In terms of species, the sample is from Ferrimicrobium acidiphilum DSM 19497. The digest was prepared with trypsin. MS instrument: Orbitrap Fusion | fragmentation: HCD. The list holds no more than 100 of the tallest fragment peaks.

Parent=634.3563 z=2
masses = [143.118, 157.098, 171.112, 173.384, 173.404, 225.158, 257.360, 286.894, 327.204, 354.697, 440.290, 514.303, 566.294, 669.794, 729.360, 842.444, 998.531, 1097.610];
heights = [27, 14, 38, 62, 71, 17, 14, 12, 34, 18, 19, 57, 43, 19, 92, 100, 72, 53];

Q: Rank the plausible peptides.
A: AVVGVIYGGSFAK (confidence 99%)

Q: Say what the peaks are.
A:
| m/z | ion |
|---|---|
| 143.118 | a2 |
| 157.098 | internal VG |
| 171.112 | b2 |
| 327.204 | b4 |
| 566.294 | y6 |
| 729.360 | y7 |
| 842.444 | y8 |
| 998.531 | y10 |
| 1097.610 | y11 |

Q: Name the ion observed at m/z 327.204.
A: Peak at m/z 327.204, assigned b4: the first 4 residues (AVVG), charge 1+.

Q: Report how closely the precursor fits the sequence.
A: The mass error is +0.6 ppm, as the calculated m/z is 634.3559.

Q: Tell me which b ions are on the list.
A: b2 and b4.

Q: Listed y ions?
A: y6, y7, y8, y10 and y11.